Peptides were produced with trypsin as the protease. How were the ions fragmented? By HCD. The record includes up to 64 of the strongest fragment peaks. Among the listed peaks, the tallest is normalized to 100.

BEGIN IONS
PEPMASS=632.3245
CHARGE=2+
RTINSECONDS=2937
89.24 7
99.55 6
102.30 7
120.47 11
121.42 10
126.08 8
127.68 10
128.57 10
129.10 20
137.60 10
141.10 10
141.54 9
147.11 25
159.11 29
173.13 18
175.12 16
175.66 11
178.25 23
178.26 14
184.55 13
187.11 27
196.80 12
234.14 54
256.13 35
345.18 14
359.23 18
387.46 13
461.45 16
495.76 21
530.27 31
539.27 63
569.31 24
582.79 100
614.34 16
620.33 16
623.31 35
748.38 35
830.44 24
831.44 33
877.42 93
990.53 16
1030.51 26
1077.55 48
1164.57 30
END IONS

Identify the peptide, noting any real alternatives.
VSSIEQKEESK, probability 99%

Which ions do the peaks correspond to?
129.10  y1-H2O
147.11  y1
159.11  a2
187.11  b2
234.14  y2
256.13  b3-H2O
345.18  y3-H2O
495.76  y8²⁺
530.27  y9-H2O²⁺
539.27  y9²⁺
582.79  y10²⁺
620.33  y5
623.31  parent-H2O²⁺
748.38  y6
877.42  y7
1030.51  b9
1077.55  y9
1164.57  y10

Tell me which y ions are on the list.
y1, y2, y5, y6, y7, y8, y9 and y10.

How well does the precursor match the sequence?
Error -0.8 ppm vs. calculated m/z 632.3250.

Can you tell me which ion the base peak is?
mz=582.79; ion=y10²⁺; description=the last 10 residues (SSIEQKEESK), charge 2+